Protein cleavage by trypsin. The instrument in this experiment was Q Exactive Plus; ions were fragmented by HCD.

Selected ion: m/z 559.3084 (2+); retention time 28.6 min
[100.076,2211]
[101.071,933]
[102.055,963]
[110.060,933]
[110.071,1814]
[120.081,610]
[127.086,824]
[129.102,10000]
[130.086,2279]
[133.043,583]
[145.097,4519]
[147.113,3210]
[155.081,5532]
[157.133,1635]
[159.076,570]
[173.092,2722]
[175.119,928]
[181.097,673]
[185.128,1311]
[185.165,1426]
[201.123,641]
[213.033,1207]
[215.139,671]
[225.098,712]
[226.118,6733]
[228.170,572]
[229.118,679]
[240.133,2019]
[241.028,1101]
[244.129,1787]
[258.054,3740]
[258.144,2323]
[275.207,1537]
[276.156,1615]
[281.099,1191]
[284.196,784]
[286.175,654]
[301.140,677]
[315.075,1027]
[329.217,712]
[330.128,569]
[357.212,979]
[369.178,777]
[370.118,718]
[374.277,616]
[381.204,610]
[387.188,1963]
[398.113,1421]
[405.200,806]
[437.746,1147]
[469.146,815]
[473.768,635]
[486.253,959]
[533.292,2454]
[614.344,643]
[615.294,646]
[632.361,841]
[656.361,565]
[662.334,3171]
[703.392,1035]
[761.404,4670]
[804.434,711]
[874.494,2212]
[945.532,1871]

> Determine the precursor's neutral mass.
The neutral mass is 1116.602 Da, from (m/z − 1.00728) × 2.

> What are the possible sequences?
#1 ATALVEKEEK (confidence 99%)

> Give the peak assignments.
147.113 y1 | 276.156 y2 | 405.200 y3 | 533.292 y4 | 662.334 y5 | 761.404 y6 | 381.204 y6^2 | 874.494 y7 | 437.746 y7^2 | 945.532 y8 | 173.092 b2 | 244.129 b3 | 357.212 b4 | 486.253 b9^2 | 129.102 y1-18 | 130.086 y1-17 | 258.144 y2-18 | 387.188 y3-18 | 155.081 b2-18 | 226.118 b3-18 | 145.097 a2 | 329.217 a4 | 157.133 int. AL-28 | 185.128 int. AL | 201.123 int. VE-28 | 229.118 int. VE | 284.196 int. ALV | 286.175 int. TAL | 102.055 E immonium

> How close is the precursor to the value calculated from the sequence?
Error -0.4 ppm vs. calculated m/z 559.3086.